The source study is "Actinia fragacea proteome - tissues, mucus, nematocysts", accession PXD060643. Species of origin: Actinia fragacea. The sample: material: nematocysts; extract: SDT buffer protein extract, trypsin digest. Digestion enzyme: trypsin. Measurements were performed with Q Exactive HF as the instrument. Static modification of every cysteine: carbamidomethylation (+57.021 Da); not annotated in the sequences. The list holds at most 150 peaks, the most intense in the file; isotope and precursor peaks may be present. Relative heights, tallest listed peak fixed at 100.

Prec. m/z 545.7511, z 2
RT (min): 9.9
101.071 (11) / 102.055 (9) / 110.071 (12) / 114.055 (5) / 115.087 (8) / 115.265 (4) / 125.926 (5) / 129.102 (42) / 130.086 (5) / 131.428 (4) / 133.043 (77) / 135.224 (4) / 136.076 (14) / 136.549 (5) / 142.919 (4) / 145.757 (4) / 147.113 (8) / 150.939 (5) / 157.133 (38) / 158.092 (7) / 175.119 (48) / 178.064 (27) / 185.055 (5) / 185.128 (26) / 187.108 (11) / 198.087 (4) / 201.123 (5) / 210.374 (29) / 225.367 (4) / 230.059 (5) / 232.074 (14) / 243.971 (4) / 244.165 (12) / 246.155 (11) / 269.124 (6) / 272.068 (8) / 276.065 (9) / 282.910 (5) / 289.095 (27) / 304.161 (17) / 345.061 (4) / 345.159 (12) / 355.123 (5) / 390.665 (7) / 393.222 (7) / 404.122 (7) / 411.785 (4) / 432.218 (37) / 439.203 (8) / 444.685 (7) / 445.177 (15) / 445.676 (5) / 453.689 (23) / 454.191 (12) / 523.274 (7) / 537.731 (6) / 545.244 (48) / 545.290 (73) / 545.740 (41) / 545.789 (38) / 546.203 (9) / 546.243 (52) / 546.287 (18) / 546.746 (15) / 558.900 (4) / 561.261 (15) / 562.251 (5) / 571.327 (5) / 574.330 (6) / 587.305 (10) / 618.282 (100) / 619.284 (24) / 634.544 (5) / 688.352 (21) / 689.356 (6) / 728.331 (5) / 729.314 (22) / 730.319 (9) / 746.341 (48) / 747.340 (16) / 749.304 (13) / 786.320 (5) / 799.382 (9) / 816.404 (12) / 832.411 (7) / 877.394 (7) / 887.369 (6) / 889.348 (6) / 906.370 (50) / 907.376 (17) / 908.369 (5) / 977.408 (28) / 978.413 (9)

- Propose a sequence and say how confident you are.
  {"LACQGEGAER": "very high"}

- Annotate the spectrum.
  101.07,Q immonium
102.06,E immonium
133.04,C(cam) immonium
157.13,a2
158.09,y1-17
175.12,y1
185.13,b2
232.07,internal AC
289.10,internal CQ
304.16,y2
345.16,b3
432.22,y4
444.69,y8-18^2
445.18,y8-17^2
445.68,y8-17^2 isotope
453.69,y8^2
454.19,y8^2 isotope
561.26,y5
618.28,y6
619.28,y6 isotope
728.33,y7-18
729.31,y7-17
730.32,y7-17 isotope
746.34,y7
747.34,y7 isotope
889.35,y8-17
906.37,y8
907.38,y8 isotope
977.41,y9
978.41,y9 isotope

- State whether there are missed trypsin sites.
  No missed cleavages.

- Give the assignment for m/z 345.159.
  The ion b3 accounts for m/z 345.159: the first 3 residues (LAC), charge 1+.